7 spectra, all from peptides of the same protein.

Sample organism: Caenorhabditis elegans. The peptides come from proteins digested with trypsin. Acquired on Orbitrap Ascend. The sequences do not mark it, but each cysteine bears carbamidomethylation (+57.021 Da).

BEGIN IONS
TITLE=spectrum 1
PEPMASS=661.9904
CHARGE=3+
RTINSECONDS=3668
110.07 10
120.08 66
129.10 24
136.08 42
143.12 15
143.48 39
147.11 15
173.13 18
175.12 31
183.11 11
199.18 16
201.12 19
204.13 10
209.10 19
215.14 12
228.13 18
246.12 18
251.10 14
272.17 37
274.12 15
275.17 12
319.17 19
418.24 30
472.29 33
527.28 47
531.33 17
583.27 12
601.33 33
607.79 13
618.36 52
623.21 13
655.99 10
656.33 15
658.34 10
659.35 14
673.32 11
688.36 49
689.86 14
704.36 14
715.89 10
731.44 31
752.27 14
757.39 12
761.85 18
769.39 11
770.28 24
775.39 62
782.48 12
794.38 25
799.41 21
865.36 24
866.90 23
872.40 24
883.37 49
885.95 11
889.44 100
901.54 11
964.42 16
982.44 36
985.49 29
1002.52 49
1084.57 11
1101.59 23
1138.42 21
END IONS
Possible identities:
* SWM[Oxidation]SDFIVLNSSESLPR 99%
Peaks accounted for: F immonium = 120.08 | internal-SL-CO = 173.13 | y1 = 175.12 | internal-SL-H2O = 183.11 | internal-SL = 201.12 | y4-NH3^2 = 228.13 | a2 = 246.12 | y2 = 272.17 | b2 = 274.12 | y4 = 472.29 | y5 = 601.33 | b5 = 623.21 | precursor-H2O^3 = 655.99 | y6 = 688.36 | b6-H2O = 752.27 | y7-H2O = 757.39 | b6 = 770.28 | y7 = 775.39 | b7-H2O = 865.36 | y8-NH3 = 872.40 | b7 = 883.37 | y8 = 889.44 | b8-H2O = 964.42 | b8 = 982.44 | y9-NH3 = 985.49 | y9 = 1002.52 | y10-NH3 = 1084.57 | y10 = 1101.59

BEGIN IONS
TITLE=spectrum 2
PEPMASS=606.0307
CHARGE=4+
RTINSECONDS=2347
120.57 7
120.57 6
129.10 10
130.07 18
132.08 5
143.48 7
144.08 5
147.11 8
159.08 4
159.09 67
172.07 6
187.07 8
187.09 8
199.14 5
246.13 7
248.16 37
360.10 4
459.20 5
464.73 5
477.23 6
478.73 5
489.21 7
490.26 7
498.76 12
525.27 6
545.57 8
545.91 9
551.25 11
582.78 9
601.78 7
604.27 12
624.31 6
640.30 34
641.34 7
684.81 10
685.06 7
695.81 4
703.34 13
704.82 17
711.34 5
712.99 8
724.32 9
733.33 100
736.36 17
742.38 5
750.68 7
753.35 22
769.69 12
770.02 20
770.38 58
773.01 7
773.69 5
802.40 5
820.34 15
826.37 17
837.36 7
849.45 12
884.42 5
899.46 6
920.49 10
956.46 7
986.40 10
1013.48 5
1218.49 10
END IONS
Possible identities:
* NGIRAEEWGEDDEAIMKNDTK 99%
Peaks accounted for: y1-H2O = 129.10 | a2 = 144.08 | y1 = 147.11 | internal-GE-CO = 159.08 | W immonium = 159.09 | b2 = 172.07 | internal-GE = 187.07 | y6^3 = 246.13 | y2 = 248.16 | internal-EDD = 360.10 | y4 = 477.23 | b8^2 = 478.73 | internal-MKND = 489.21 | y9^2 = 525.27 | y14^3 = 551.25 | y10^2 = 582.78 | precursor-NH3^4 = 601.78 | b6-NH3 = 624.31 | y11^2 = 640.30 | b6 = 641.34 | y12-H2O^2 = 695.81 | y12^2 = 704.82 | y18^3 = 712.99 | y13-H2O^2 = 724.32 | y13^2 = 733.33 | y6 = 736.36 | a7 = 742.38 | y19^3 = 750.68 | b7-NH3 = 753.35 | y20^3 = 769.69 | y20^3 M+1 = 770.02 | b7 = 770.38 | y14^2 = 826.37 | y7 = 849.45 | y8 = 920.49 | b8 = 956.46 | b9 = 1013.48

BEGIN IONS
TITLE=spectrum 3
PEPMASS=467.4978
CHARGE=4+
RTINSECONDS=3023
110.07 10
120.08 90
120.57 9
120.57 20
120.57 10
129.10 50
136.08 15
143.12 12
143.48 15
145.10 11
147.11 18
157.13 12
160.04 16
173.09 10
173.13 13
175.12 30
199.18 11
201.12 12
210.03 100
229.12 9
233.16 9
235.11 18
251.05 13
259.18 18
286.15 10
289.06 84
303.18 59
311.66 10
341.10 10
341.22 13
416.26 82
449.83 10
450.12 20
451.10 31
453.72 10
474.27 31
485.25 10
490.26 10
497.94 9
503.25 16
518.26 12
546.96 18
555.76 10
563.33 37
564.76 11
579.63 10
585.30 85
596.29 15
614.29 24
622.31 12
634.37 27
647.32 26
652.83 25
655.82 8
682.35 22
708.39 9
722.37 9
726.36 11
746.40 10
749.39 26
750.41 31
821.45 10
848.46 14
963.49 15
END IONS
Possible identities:
* IDFKANSKDVDAFLQR 99%
Peaks accounted for: F immonium = 120.08 | y1 = 175.12 | a2 = 201.12 | b2 = 229.12 | y2-NH3 = 286.15 | y2 = 303.18 | y3 = 416.26 | y13^3 = 497.94 | y14^3 = 546.96 | y4 = 563.33 | y15^3 = 585.30 | y5 = 634.37 | b12^2 = 652.83 | y12^2 = 682.35 | b13^2 = 726.36 | y13^2 = 746.40 | y6 = 749.39 | y7 = 848.46 | y8 = 963.49

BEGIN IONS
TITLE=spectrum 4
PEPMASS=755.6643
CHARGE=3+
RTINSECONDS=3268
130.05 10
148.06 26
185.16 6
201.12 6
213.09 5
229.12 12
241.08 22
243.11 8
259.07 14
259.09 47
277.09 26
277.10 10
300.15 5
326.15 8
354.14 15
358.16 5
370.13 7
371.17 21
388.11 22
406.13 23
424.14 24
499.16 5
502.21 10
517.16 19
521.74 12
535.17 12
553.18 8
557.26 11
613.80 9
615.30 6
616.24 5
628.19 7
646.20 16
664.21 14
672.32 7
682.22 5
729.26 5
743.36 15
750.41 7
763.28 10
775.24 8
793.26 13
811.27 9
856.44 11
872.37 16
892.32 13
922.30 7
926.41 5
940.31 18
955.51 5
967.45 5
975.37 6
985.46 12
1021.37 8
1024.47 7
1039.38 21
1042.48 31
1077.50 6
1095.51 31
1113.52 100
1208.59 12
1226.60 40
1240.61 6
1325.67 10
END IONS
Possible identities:
* GAGGQPTTSDLGAIVEEEEM[Oxidation]EE 99%
Peaks accounted for: y1-H2O = 130.05 | y1 = 148.06 | internal-DL-CO = 201.12 | internal-DL = 229.12 | b4 = 243.11 | internal-EM[Oxidation]-H2O = 259.07 | y2-H2O = 259.09 | internal-EM[Oxidation] = 277.09 | y2 = 277.10 | internal-PTT = 300.15 | b5-NH3 = 354.14 | internal-VEE = 358.16 | b5 = 371.17 | y3-H2O = 406.13 | y3 = 424.14 | internal-PTTSD = 502.21 | y4-H2O = 535.17 | y4 = 553.18 | internal-PTTSDL = 615.30 | y5-H2O = 664.21 | y5 = 682.22 | y6-H2O = 793.26 | y6 = 811.27 | b10 = 872.37 | y7-H2O = 922.30 | y7 = 940.31 | b11-H2O = 967.45 | b11 = 985.46 | y8-H2O = 1021.37 | b12-H2O = 1024.47 | y8 = 1039.38 | b12 = 1042.48 | b13-H2O = 1095.51 | b13 = 1113.52 | b14-H2O = 1208.59 | b14 = 1226.60 | b15 = 1325.67

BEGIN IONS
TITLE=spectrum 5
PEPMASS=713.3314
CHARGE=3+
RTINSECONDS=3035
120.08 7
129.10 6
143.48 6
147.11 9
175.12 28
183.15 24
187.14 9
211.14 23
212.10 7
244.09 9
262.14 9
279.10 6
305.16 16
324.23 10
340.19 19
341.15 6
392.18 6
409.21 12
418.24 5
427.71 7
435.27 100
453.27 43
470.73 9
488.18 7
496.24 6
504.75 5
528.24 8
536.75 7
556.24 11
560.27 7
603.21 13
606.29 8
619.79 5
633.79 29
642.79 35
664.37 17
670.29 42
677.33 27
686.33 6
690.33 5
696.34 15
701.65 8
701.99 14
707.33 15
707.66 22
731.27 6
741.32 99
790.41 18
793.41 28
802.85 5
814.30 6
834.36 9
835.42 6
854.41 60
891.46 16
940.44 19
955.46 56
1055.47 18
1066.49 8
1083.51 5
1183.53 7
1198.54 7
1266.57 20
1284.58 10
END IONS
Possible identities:
* LPIEPNEM[Oxidation]DQTLANM[Oxidation]FDK 95%
Peaks accounted for: F immonium = 120.08 | y1-H2O = 129.10 | y1 = 147.11 | a2 = 183.15 | b2 = 211.14 | internal-PN = 212.10 | internal-NE = 244.09 | y2 = 262.14 | b3 = 324.23 | internal-PIE = 340.19 | internal-EPN = 341.15 | y3-NH3 = 392.18 | y3 = 409.21 | y7^2 = 427.71 | b4 = 453.27 | internal-PNEM[Oxidation] = 488.18 | y4 = 556.24 | internal-PNEM[Oxidation]D = 603.21 | y5-CH4SO = 606.29 | b6 = 664.37 | y5 = 670.29 | y6-CH4SO = 677.33 | precursor-H2O^3 = 707.33 | precursor-NH3^3 = 707.66 | internal-PNEM[Oxidation]DQ = 731.27 | y6 = 741.32 | y7-CH4SO = 790.41 | b7 = 793.41 | y14-H2O^2 = 834.36 | y7 = 854.41 | y8-CH4SO = 891.46 | b8 = 940.44 | y8 = 955.46 | b9 = 1055.47 | y9-NH3 = 1066.49 | y9 = 1083.51 | b10 = 1183.53 | y10 = 1198.54 | b11-H2O = 1266.57 | b11 = 1284.58

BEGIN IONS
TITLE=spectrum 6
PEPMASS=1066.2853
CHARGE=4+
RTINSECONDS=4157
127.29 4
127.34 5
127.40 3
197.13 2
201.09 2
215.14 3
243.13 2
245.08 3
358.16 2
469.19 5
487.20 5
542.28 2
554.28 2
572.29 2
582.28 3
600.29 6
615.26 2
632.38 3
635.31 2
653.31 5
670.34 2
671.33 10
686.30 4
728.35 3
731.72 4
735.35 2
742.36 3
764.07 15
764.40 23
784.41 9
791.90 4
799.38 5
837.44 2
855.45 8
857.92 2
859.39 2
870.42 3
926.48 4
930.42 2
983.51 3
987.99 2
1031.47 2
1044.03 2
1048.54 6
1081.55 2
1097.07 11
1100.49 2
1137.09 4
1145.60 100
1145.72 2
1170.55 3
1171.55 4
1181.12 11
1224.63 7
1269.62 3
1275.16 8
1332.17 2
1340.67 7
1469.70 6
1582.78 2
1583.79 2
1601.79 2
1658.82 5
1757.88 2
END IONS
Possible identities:
* ELEDIALAADEVAELMTSAPPPQLVGPSAEMREEIQNIGK 98%
Peaks accounted for: internal-AE = 201.09 | a2 = 215.14 | b2 = 243.13 | internal-ED = 245.08 | internal-LED = 358.16 | b4-H2O = 469.19 | b4 = 487.20 | a5 = 572.29 | b5-H2O = 582.28 | b5 = 600.29 | internal-PPPQLV = 632.38 | b6-H2O = 653.31 | b6 = 671.33 | y20^3 = 731.72 | y21^3 = 764.07 | y21^3 M+1 = 764.40 | b7 = 784.41 | b8-H2O = 837.44 | b8 = 855.45 | b9 = 926.48 | y19^2 = 1048.54 | y20^2 = 1097.07 | y21-NH3^2 = 1137.09 | y21^2 = 1145.60 | b11 = 1170.55 | b11 M+1 = 1171.55 | y22^2 = 1181.12 | y23^2 = 1224.63 | b12 = 1269.62 | y24^2 = 1275.16 | y25-NH3^2 = 1332.17 | b14 = 1469.70 | b15 = 1582.78 | y14-H2O = 1583.79 | y14 = 1601.79 | y15 = 1658.82 | y16 = 1757.88

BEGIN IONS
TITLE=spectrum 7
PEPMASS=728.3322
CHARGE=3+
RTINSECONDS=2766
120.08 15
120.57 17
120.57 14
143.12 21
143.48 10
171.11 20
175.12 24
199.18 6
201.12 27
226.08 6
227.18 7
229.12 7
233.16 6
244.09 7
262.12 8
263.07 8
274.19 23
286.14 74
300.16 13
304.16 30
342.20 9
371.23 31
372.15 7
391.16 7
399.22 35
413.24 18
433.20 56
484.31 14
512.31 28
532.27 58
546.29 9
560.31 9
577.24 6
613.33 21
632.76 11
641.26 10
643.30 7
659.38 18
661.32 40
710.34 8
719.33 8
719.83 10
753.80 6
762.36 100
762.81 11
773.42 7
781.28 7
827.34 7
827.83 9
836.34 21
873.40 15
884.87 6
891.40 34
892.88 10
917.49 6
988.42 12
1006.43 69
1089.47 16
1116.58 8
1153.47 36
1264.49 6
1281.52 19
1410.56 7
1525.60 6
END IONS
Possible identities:
* VADILFNEQM[Oxidation]DETEVEER 99%
Peaks accounted for: F immonium = 120.08 | a2 = 143.12 | b2 = 171.11 | y1 = 175.12 | internal-IL-CO = 199.18 | internal-DI-CO = 201.12 | internal-NE-H2O = 226.08 | internal-IL = 227.18 | internal-DI = 229.12 | internal-NE = 244.09 | internal-FN = 262.12 | internal-M[Oxidation]D = 263.07 | b3 = 286.14 | internal-ADI = 300.16 | y2 = 304.16 | internal-DIL = 342.20 | a4 = 371.23 | internal-NEQ = 372.15 | internal-FNE = 391.16 | b4 = 399.22 | internal-ADIL = 413.24 | y3 = 433.20 | a5 = 484.31 | b5 = 512.31 | y4 = 532.27 | y9^2 = 577.24 | y10^2 = 641.26 | y5-H2O = 643.30 | b6 = 659.38 | y5 = 661.32 | y12-H2O^2 = 753.80 | y6 = 762.36 | y12^2 = 762.81 | b7 = 773.42 | y13-H2O^2 = 827.34 | y13-NH3^2 = 827.83 | y13^2 = 836.34 | y7-H2O = 873.40 | y7 = 891.40 | y14^2 = 892.88 | y8-H2O = 988.42 | y8 = 1006.43 | y9-CH4SO = 1089.47 | y9 = 1153.47 | y10-NH3 = 1264.49 | y10 = 1281.52 | y11 = 1410.56

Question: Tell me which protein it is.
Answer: Condensin complex subunit dpy-26 (dpy-26, G5EGE9).

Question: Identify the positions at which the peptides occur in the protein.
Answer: IDFKANSKDVDAFLQR (199-214), LPIEPNEMDQTLANMFDK (466-483), NGIRAEEWGEDDEAIMKNDTK (501-521), VADILFNEQMDETEVEER (685-702), ELEDIALAADEVAELMTSAPPPQLVGPSAEMREEIQNIGK (710-749), SWMSDFIVLNSSESLPR (1175-1191), GAGGQPTTSDLGAIVEEEEMEE (1242-1263).

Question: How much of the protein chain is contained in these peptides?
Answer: Coverage 12% (152/1263 residues).